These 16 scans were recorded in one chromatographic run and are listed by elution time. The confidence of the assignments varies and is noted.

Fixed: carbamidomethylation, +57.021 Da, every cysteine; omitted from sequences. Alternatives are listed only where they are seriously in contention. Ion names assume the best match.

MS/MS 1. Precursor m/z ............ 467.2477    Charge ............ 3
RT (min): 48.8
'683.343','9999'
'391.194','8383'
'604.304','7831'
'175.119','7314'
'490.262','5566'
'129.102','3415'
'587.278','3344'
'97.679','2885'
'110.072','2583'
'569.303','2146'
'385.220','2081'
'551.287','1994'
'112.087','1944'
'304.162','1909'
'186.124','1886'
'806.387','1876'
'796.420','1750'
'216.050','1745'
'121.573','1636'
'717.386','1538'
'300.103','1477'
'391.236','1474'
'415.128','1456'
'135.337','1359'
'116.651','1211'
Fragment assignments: y1 +R = 175.119; y2 +E = 304.162; y3 +S = 391.194; y4 +V = 490.262; y5 +N = 604.304; y6 +L = 717.386; b3 +VRE = 385.220; b5 +PS = 569.303; b6 +N = 683.343; b7 +L = 796.420; y5-NH3 = 587.278; b5-H2O = 551.287; immonium R-NH3 = 112.087
Proposed sequence: VREPSNLNVSER - high
Calculated monoisotopic mass: 1398.7215 Da

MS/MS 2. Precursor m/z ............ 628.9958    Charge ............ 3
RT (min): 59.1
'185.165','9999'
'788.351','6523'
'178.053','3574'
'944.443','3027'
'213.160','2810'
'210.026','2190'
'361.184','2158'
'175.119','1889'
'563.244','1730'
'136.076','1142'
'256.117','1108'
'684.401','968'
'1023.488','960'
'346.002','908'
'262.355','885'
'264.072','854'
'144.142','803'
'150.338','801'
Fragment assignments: y1 +R = 175.119; y3 +GE = 361.184; y5 +SD = 563.244; y7 +PQ = 788.351; y9 +GV = 944.443; b2 +LV = 213.160; a2 = 185.165
Proposed sequence: LVNSLTGQKGVPQSDGER - fairly high
Calculated monoisotopic mass: 1883.9701 Da

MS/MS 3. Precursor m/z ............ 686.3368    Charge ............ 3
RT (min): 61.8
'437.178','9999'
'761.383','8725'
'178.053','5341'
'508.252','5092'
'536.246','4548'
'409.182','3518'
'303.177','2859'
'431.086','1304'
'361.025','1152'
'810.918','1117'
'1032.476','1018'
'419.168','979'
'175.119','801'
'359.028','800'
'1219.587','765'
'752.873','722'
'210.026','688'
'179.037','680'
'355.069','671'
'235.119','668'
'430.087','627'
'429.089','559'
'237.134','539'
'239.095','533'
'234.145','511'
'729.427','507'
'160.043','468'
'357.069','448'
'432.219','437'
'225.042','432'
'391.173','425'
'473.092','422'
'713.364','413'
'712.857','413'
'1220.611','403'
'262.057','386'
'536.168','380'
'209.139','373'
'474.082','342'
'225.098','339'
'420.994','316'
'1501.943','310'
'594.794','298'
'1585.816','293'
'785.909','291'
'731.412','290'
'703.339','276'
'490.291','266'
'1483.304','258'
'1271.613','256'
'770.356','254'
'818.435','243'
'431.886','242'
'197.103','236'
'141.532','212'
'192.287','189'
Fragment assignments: y1 +R = 175.119; y2 +Q = 303.177; y3 +E = 432.219; y6 +AAE = 703.339; y9 +PMT = 1032.476; y10 2+ +R = 594.794; y12 2+ +HV = 712.857; y13 2+ +P = 761.383; y14 2+ +V = 810.918; b4 = 437.178; b5 +V = 536.246; b7 +PH = 770.356; b13 2+ = 713.364; y13-NH3 2+ = 752.873; b4-H2O = 419.168; a4 = 409.182; a5 = 508.252; SH-CO internal = 197.103; HV-CO internal = 209.139; SH internal = 225.098; PH internal = 235.119; HV internal = 237.134; PHVR internal = 490.291
Proposed sequence: [Gln->pyro-Glu]-QTSHVPHVRPMTAAEEQR - high
Calculated monoisotopic mass: 2055.9909 Da

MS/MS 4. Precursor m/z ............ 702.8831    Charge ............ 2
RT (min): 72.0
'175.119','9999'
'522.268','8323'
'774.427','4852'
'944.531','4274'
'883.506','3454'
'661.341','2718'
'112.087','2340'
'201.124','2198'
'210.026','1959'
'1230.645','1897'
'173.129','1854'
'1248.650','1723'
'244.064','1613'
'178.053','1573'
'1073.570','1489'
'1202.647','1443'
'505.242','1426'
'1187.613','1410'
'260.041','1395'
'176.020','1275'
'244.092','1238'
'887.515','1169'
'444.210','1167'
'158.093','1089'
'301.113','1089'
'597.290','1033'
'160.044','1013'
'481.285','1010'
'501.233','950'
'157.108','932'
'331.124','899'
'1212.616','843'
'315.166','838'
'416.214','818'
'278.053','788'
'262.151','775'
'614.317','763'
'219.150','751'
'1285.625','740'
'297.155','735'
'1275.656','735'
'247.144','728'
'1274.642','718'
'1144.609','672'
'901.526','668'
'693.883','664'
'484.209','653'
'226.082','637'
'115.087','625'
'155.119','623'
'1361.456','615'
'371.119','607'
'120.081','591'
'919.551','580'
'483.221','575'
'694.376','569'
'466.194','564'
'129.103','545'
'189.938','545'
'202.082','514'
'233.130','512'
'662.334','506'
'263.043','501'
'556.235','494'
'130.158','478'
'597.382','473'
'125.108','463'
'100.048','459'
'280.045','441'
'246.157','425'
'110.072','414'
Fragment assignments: y1 +R = 175.119; y2 +S = 262.151; y4 +PY = 522.268; y8 2+ = 481.285; b2 +LS = 201.124; b3 +N = 315.166; b4 +E = 444.210; b5 +G = 501.233; b6 +I = 614.317; b8 +LR = 883.506; b11 +PYS = 1230.645; y1-H2O = 157.108; y1-NH3 = 158.093; y4-NH3 = 505.242; y5-NH3 = 661.341; y6-NH3 = 774.427; y7-NH3 = 887.515; y8-NH3 = 944.531; y9-NH3 = 1073.570; y10-NH3 = 1187.613; y11-NH3 = 1274.642; b3-H2O = 297.155; b5-H2O = 483.221; b5-NH3 = 484.209; b6-NH3 = 597.290; a2 = 173.129; a4 = 416.214; a11 = 1202.647; parent-H2O 2+ = 693.883; parent-NH3 2+ = 694.376; SN internal = 202.082; NE-H2O internal = 226.082; NE internal = 244.092; NEG internal = 301.113; SNE internal = 331.124; immonium R-NH3 = 112.087; y11-NH3 13C = 1275.656
Proposed sequence: LSNEGILRPYSR - high
Calculated monoisotopic mass: 1403.7521 Da

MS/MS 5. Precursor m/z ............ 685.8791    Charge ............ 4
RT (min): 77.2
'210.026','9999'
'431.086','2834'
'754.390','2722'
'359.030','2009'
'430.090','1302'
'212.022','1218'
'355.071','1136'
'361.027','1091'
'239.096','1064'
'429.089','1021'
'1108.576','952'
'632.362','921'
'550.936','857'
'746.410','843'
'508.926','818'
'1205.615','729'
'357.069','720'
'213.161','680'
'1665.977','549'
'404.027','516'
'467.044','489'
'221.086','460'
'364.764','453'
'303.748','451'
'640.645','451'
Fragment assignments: y6 = 632.362; y7 +N = 746.410; y11 = 1108.576; y12 +P = 1205.615; b2 +LV = 213.161
Proposed sequence: LVKGIYRYPPGPPPPPGAHNPTSTVK - low

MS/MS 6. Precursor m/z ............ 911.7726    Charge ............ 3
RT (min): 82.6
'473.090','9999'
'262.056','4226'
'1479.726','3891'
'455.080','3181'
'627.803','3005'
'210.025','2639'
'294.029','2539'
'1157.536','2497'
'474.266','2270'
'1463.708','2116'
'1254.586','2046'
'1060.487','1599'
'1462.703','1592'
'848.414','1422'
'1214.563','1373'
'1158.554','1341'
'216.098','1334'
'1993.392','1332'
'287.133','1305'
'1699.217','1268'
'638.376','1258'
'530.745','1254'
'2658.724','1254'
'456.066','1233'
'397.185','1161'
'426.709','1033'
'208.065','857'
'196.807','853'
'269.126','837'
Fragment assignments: y4 = 474.266; y8 = 848.414; y10 +PD = 1060.487; y10 2+ = 530.745; y11 +P = 1157.536; y12 +P = 1254.586; y12 2+ = 627.803; b2 +QS = 216.098; b3 +A = 287.133; b15 = 1479.726; b3-H2O = 269.126; b4-H2O = 397.185; b15-NH3 = 1462.703; b15-NH3 13C = 1463.708
Proposed sequence: QSAQGASPLRPEEGAPPPDATSDERGL - fairly high
Calculated monoisotopic mass: 2732.3002 Da

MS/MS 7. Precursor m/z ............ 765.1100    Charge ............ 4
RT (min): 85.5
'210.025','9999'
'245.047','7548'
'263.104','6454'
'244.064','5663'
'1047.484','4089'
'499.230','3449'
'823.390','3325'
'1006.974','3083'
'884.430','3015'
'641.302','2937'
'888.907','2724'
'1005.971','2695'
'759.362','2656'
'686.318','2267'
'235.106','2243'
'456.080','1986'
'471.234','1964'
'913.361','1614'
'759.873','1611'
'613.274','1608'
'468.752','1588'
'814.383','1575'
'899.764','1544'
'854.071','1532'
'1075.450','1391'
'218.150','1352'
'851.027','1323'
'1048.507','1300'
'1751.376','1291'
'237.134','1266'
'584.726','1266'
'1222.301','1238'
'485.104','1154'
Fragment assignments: y9 2+ = 468.752; y16 2+ = 759.362; y17 2+ +Q = 823.390; y18 2+ +M = 888.907; y20 2+ +PH = 1005.971; b2 +DF = 263.104; b4 +VH = 499.230; b6 +GG = 613.274; b9 +SIA = 884.430; b10 +Y = 1047.484; b12 2+ +PH = 641.302; y17-H2O 2+ = 814.383; a2 = 235.106; a4 = 471.234; VH internal = 237.134
Proposed sequence: DFVHGGSIAYPHMQGSGGAHDSYAAAAARR - fairly high
Calculated monoisotopic mass: 3056.4060 Da

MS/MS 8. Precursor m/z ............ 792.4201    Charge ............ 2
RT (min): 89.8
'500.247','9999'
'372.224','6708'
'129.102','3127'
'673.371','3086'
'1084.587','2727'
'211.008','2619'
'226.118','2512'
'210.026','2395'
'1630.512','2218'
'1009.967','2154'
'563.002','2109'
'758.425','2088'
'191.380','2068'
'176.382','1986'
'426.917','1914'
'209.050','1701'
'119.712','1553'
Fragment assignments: y3 +PQK = 372.224; y6 +GPF = 673.371; y9 +PWK = 1084.587; b4 = 500.247; y1-H2O = 129.102; PQ internal = 226.118
Proposed sequence: DRLDPWKGPFPQK - fairly high
Calculated monoisotopic mass: 1582.8256 Da

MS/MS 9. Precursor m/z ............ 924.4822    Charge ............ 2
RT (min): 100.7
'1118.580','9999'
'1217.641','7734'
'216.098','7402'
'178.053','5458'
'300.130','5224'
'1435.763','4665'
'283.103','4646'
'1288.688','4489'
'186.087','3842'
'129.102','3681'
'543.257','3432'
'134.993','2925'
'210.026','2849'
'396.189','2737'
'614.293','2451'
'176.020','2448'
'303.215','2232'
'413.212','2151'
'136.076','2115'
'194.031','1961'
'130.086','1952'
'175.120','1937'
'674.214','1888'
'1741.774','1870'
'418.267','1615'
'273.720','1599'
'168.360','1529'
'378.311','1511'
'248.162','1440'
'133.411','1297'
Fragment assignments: y1 +R = 175.120; y2 +K = 303.215; y10 = 1118.580; y11 +V = 1217.641; y12 +A = 1288.688; y13 +F = 1435.763; b2 +QG = 186.087; b3 +N = 300.130; b4 +L = 413.212; b3-NH3 = 283.103; b4-NH3 = 396.189; b5-NH3 = 543.257; b6-NH3 = 614.293
Proposed sequence: QGNLFAVANDVTVSEKR - high
Calculated monoisotopic mass: 1846.9537 Da

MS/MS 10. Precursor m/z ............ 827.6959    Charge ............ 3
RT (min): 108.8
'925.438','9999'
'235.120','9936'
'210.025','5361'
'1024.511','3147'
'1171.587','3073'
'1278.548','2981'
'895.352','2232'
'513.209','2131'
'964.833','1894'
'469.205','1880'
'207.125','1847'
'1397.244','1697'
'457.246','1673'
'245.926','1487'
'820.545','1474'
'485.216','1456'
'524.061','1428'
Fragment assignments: y3 +FYK = 457.246; y7 = 925.438; y8 +V = 1024.511; y9 +F = 1171.587; b4 = 513.209; a4 = 485.216; PDQQ internal = 469.205
Proposed sequence: YDPHWECNAHFVPDQQFYK - fairly high
Calculated monoisotopic mass: 2480.0644 Da

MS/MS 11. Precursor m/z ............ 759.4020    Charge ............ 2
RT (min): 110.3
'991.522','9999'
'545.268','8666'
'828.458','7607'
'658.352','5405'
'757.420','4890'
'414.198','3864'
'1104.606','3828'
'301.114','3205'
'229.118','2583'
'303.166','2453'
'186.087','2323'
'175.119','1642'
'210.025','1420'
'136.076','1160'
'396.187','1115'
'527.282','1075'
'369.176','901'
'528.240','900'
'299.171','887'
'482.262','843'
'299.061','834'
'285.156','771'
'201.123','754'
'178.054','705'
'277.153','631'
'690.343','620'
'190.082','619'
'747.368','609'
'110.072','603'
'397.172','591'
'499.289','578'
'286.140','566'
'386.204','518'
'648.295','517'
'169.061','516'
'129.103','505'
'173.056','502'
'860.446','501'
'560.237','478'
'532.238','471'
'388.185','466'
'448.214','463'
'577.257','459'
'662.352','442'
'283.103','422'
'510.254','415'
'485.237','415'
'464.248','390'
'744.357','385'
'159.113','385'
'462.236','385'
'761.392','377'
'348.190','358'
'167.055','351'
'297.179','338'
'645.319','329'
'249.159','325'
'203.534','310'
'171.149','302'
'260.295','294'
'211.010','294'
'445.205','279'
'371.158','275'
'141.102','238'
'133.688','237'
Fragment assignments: y1 +R = 175.119; y4 +GSE = 448.214; y5 +P = 545.268; y6 +L = 658.352; y7 +V = 757.420; y8 +A = 828.458; y9 +Y = 991.522; y10 +L = 1104.606; b2 +LD = 229.118; b3 +G = 286.140; b4 +Q = 414.198; b5 +L = 527.282; b6 +Y = 690.343; b8 +AV = 860.446; y5-NH3 = 528.240; b4-H2O = 396.187; b4-NH3 = 397.172; b5-NH3 = 510.254; b7-NH3 = 744.357; a2 = 201.123; a4 = 386.204; a5 = 499.289; a6 = 662.352; DG internal = 173.056; GQ internal = 186.087; LY-CO internal = 249.159; LY internal = 277.153; GQL internal = 299.171; DGQ internal = 301.114; LYA internal = 348.190; PGSE internal = 371.158; GQLY internal = 462.236; immonium Y = 136.076
Proposed sequence: LDGQLYAVLPGSER - high
Calculated monoisotopic mass: 1516.7886 Da

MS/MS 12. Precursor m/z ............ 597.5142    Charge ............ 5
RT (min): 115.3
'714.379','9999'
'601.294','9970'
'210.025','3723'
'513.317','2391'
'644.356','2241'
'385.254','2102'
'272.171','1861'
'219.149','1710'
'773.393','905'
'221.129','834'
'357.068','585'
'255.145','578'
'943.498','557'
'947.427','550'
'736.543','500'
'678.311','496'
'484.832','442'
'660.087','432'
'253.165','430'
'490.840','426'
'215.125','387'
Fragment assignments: y2 +PR = 272.171; y3 +L = 385.254; y4 +Q = 513.317; y5 +M = 644.356; y6 +E = 773.393; y8 +GL = 943.498; b5 = 601.294; b6 +L = 714.379; y2-NH3 = 255.145; b2-NH3 = 253.165
Proposed sequence: IRSEDLPPPSLNAERHDLGLEMQLPR - fairly high
Calculated monoisotopic mass: 2982.5345 Da

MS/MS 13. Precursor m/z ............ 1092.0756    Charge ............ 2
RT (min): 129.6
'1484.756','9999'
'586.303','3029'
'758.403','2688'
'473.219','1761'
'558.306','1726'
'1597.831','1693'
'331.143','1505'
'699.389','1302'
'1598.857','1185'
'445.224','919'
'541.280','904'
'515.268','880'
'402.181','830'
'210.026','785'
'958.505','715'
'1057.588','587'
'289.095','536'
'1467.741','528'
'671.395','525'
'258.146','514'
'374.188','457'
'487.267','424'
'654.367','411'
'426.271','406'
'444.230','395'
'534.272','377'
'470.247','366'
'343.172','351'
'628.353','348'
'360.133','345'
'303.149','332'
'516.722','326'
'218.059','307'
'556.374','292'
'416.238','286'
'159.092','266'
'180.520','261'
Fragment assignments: y7 = 758.403; y9 +SL = 958.505; y10 +V = 1057.588; y14 = 1484.756; y15 +I = 1597.831; b5 = 473.219; b6 +I = 586.303; b7 +I = 699.389; y14-NH3 = 1467.741; a5 = 445.224; a6 = 558.306; a7 = 671.395; CG internal = 218.059; ACG internal = 289.095; CGI internal = 331.143; AACG internal = 360.133; ACGI internal = 402.181; CGII internal = 444.230
Proposed sequence: LAACGIIPTNDVSLPQGMVAR - fairly high
Calculated monoisotopic mass: 2182.1238 Da

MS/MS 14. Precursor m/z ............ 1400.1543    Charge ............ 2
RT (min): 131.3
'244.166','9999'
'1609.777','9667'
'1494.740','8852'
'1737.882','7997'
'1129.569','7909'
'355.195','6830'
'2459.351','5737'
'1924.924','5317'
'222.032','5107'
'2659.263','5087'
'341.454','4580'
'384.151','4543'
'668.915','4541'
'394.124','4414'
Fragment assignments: y2 +PK = 244.166; y10 = 1129.569; y13 +FFA = 1494.740; y14 +D = 1609.777; y15 +K = 1737.882; b3 +GYY = 384.151; y3-H2O = 355.195; YDD internal = 394.124
Proposed sequence: GYYDDVYWKDFFAGSKEQLNEPK - fairly high
Calculated monoisotopic mass: 2798.2864 Da

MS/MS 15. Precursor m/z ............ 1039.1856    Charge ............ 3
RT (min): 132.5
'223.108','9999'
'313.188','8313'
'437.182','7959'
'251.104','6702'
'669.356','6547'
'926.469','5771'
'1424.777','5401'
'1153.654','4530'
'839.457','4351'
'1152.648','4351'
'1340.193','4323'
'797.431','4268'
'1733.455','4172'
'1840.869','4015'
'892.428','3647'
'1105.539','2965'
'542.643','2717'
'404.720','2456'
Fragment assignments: y6 = 797.431; y7 +E = 926.469; y9 +LL = 1152.648; y11 2+ +NA = 669.356; y12 +S = 1424.777; y25 2+ = 1340.193; b2 +SY = 251.104; b3 +W = 437.182; b10 = 1105.539; a2 = 223.108; PSK internal = 313.188; y9 13C = 1153.654
Proposed sequence: SYWPSKAAVDGITGEESNALLEERFFAK - fairly high
Calculated monoisotopic mass: 3114.5298 Da

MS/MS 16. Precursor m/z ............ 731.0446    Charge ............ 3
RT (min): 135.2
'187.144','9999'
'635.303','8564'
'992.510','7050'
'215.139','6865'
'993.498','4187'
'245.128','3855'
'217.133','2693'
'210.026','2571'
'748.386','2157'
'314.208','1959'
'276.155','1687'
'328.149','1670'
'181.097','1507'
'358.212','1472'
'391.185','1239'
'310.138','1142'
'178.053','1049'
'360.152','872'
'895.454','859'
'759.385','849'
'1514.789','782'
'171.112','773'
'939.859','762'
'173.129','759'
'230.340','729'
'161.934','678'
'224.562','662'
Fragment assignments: y2 +EK = 276.155; y3 +D = 391.185; y5 +PF = 635.303; y6 +L = 748.386; y7 +F = 895.454; y8 +P = 992.510; b2 +TI = 215.139; b3 +V = 314.208; b8 = 759.385; a2 = 187.144; VA internal = 171.112; PF-CO internal = 217.133; PF internal = 245.128; EPT-H2O internal = 310.138; EPT internal = 328.149; LPF internal = 358.212; PFD internal = 360.152
Proposed sequence: TIVATGSEPTELPFLPFDEK - fairly high
Calculated monoisotopic mass: 2190.1096 Da

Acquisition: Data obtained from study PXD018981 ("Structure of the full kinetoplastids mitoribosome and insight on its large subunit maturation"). Organisms in this study: Leishmania tarentolae and Trypanosoma cruzi cruzi. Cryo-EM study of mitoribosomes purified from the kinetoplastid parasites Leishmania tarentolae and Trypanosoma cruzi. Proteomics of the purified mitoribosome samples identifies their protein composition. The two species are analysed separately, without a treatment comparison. Peptides were produced with trypsin as the protease. Tandem mass spectra were obtained on Q Exactive.